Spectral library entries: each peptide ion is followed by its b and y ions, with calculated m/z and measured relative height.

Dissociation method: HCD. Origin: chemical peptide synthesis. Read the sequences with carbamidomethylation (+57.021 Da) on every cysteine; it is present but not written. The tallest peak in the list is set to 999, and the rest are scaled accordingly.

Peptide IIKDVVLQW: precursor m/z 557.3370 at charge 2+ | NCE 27
909.577:959 = b8, 887.499:699 = y7, 781.518:839 = b7, 668.434:899 = b6, 569.366:290 = b5, 455.292:160 = b8++, 446.240:160 = y3, 333.156:380 = y2,
227.175:210 = b2, 205.097:999 = y1

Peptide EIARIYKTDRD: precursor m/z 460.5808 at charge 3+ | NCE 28
797.379:48 = y6, 746.420:48 = b6, 634.315:301 = y5, 625.846:193 = y10++, 583.356:72 = b5, 569.304:999 = y9++, 533.786:60 = y8++, 506.221:710 = y4,
488.285:36 = b8++, 470.272:48 = b4, 405.173:120 = y3, 399.193:60 = y6++, 317.661:72 = y5++, 290.146:108 = y2, 253.614:72 = y4++, 243.134:36 = b2,
134.045:373 = y1

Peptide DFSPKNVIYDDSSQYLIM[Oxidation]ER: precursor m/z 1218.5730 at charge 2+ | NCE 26
1747.821:222 = y14, 1648.752:444 = y13, 1535.668:666 = y12, 1372.605:333 = y11, 1294.595:222 = b11, 1257.578:333 = y10, 1179.568:333 = b10, 1161.060:555 = y19++,
1142.551:555 = y9, 1087.525:333 = y18++, 1055.519:222 = y8, 1044.009:999 = y17++, 901.478:444 = b8, 840.428:111 = y6, 788.394:666 = b7, 689.325:222 = b6,
677.365:111 = y5, 564.281:222 = y4, 451.197:333 = y3, 175.119:222 = y1

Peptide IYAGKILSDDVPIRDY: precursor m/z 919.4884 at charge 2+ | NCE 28
1561.822:166 = y14, 1490.785:83 = y13, 1305.668:666 = y11, 1192.584:999 = y10, 1175.631:166 = b11, 1079.500:833 = y9, 1076.562:166 = b10, 992.468:250 = y8,
961.535:83 = b9, 877.441:333 = y7, 862.946:333 = y15++, 828.951:166 = b15++, 781.415:583 = y14++, 771.438:83 = b14++, 762.414:500 = y6, 759.476:333 = b7,
745.896:250 = y13++, 717.385:83 = y12++, 663.346:916 = y5, 646.392:666 = b6, 533.308:500 = b5, 405.213:166 = b4, 348.192:250 = b3, 277.155:333 = b2

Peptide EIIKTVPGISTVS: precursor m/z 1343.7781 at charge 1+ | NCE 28
1238.735:140 = b12, 1139.667:30 = b11, 1101.651:40 = y11, 1038.619:50 = b10, 988.567:90 = y10, 951.587:150 = b9, 759.425:120 = y8, 684.429:430 = b6,
660.356:999 = y7, 585.361:180 = b5, 484.313:60 = b4, 356.218:60 = b3, 243.134:60 = b2

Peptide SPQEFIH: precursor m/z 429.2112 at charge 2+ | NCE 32
770.383:30 = y6, 673.330:160 = y5, 589.262:10 = b5, 545.272:160 = y4, 442.193:40 = b4, 416.229:120 = y3, 385.695:460 = y6++, 337.169:20 = y5++,
313.151:20 = b3, 269.161:210 = y2, 185.092:140 = b2, 156.077:999 = y1

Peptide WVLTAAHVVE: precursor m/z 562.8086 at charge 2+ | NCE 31
977.557:20 = b9, 938.531:150 = y9, 878.488:40 = b8, 839.462:869 = y8, 779.420:50 = b7, 726.378:340 = y7, 625.330:150 = y6, 554.293:230 = y5,
500.287:20 = b4, 489.282:10 = b9++, 483.256:230 = y4, 439.748:80 = b8++, 420.235:20 = y8++, 399.239:70 = b3, 390.214:80 = b7++, 346.197:10 = y3,
286.155:999 = b2, 247.129:110 = y2, 148.060:150 = y1

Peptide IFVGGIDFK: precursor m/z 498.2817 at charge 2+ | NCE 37
882.472:190 = y8, 735.404:669 = y7, 636.335:759 = y6, 579.314:150 = y5, 522.292:60 = y4, 474.271:20 = b5, 409.208:460 = y3, 294.181:999 = y2,
261.160:579 = b2, 147.113:250 = y1

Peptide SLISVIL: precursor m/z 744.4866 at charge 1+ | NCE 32
500.308:222 = b5, 401.239:319 = b4, 314.207:402 = b3, 245.186:305 = y2, 201.123:999 = b2

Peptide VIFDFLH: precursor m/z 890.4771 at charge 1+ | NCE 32
791.409:30 = y6, 735.408:60 = b6, 678.325:230 = y5, 622.324:250 = b5, 531.256:120 = y4, 475.255:539 = b4, 416.229:190 = y3, 360.228:100 = b3,
269.161:370 = y2, 213.160:380 = b2, 156.077:999 = y1

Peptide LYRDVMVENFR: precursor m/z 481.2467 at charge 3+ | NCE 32
894.450:10 = y7, 877.460:70 = b7, 795.382:100 = y6, 778.392:629 = b6, 664.824:270 = y10++, 664.341:729 = y5, 647.351:539 = b5, 583.293:90 = y9++,
565.273:999 = y4, 548.283:360 = b4, 436.230:420 = y3, 433.256:30 = b3, 389.699:10 = b6++, 332.674:20 = y5++, 324.179:20 = b5++, 322.187:100 = y2,
274.645:90 = b4++, 175.119:190 = y1